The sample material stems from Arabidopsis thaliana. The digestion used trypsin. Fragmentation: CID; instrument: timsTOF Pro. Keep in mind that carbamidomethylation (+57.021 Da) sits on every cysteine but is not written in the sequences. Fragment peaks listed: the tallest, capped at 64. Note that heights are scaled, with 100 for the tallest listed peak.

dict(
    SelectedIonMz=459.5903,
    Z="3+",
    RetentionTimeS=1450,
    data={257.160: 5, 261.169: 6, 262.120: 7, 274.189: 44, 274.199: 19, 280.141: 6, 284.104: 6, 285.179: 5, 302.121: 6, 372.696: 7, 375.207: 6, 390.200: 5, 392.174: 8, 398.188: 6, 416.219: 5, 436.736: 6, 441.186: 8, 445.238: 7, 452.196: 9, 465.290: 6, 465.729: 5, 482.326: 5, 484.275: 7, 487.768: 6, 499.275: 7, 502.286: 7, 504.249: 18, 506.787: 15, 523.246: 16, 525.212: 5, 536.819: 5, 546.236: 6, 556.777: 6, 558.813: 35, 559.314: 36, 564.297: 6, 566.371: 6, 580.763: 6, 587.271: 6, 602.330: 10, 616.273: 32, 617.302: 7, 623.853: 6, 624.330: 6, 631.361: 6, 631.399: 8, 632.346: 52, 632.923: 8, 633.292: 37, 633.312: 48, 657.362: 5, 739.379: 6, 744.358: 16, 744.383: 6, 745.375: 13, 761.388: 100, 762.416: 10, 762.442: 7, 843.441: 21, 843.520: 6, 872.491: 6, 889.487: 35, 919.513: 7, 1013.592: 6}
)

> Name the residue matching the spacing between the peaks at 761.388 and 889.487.
A difference of 128.099 is observed; it matches lysine (K), residue mass 128.095.

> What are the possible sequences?
1) LFNLKKEDDVR: 0.99

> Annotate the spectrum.
274.19 -> y2, 504.25 -> y4, 633.29 -> y5, 761.39 -> y6, 889.49 -> y7, 558.81 -> y9(2+), 632.35 -> y10(2+), 375.21 -> b3, 257.16 -> y2-NH3, 616.27 -> y5-NH3, 744.36 -> y6-NH3, 436.74 -> y7-NH3(2+), 262.12 -> FN internal, 559.31 -> y9(2+) isotope

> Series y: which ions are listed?
y2, y4, y5, y6, y7, y9 and y10.

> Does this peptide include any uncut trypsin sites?
2 missed: after K5 and K6.

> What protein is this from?
Small ribosomal subunit protein eS6z (RPS6A, O48549), residues 146 to 156; the same sequence is also encoded elsewhere (other genes: 2).

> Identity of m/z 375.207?
Assignment for m/z 375.207: b3, i.e. the first 3 residues (LFN), charge 1+.